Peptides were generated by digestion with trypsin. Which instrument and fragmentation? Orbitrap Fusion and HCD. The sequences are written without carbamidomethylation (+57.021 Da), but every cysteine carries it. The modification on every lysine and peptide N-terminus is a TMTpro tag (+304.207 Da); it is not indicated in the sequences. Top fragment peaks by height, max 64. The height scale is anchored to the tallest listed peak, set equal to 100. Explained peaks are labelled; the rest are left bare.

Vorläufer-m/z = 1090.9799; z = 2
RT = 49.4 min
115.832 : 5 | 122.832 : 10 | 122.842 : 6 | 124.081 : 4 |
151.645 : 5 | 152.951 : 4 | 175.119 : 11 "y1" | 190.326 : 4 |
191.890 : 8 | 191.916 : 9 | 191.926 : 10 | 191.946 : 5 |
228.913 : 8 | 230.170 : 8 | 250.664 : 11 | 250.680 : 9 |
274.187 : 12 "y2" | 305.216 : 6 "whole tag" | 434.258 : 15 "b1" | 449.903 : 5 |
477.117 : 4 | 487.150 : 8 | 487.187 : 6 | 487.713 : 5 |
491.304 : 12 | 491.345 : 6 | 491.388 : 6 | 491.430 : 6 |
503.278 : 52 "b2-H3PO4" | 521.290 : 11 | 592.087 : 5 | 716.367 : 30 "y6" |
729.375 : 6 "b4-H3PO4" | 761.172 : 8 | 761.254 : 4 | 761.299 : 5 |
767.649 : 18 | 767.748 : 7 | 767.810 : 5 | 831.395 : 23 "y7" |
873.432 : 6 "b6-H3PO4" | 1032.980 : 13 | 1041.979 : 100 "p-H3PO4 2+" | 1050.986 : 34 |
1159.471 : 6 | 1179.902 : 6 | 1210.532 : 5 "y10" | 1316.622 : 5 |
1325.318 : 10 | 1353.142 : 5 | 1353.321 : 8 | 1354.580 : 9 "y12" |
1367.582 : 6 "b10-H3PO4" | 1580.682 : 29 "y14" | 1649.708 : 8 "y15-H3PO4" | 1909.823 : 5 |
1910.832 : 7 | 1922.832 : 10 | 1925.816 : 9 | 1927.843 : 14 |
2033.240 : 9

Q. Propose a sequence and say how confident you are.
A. ES[+79.9663]PEGSYTDDANQEVR
Estimated probability: 0.90

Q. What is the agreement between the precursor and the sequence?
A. Calc. m/z 1090.9688, error +10.1 ppm.

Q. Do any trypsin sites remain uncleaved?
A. Count: 0.

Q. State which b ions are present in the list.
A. b1.